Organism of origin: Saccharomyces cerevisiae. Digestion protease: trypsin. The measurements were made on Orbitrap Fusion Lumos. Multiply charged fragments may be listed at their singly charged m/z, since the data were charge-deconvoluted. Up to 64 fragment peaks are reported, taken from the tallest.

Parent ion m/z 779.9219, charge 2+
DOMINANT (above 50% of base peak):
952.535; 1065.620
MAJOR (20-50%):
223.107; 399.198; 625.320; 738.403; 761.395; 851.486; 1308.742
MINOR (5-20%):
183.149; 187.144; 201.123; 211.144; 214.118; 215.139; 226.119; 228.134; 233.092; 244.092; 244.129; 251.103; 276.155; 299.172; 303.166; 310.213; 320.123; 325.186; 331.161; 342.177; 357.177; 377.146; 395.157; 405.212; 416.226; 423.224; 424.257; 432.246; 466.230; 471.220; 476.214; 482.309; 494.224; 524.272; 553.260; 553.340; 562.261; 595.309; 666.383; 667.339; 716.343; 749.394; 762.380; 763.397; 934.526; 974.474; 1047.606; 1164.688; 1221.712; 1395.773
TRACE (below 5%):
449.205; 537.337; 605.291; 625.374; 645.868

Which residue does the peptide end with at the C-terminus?
Lysine (K)

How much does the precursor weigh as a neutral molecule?
By the relation M = (m/z − 1.00728) × 2, M is 1557.829 Da.

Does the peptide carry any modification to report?
Modifications to report: none.

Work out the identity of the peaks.
276.155,y2
423.224,y3
524.272,y4
625.320,y5
738.403,y6
851.486,y7
952.535,y8
1065.620,y9
1164.688,y10
1221.712,y11
1308.742,y12
1395.773,y13
251.103,b2
395.157,b4
494.224,b5
934.526,b9
405.212,y3-H2O
1047.606,y9-H2O
645.868,y12-H2O^2
233.092,b2-H2O
320.123,b3-H2O
377.146,b4-H2O
476.214,b5-H2O
223.107,a2
466.230,a5
187.144,internal-IT-CO
215.139,internal-IT
226.119,internal-SGV-H2O
244.129,internal-SGV
331.161,internal-SSGV

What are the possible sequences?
{"YSSGVITLLTTFEK": "secure, 99%"}

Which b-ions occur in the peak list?
b2, b4, b5 and b9.

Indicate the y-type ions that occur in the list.
y2, y3, y4, y5, y6, y7, y8, y9, y10, y11, y12 and y13.

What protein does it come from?
Styryl dye vacuolar localization protein 3 (SVL3, Q03088), residues 176 to 189.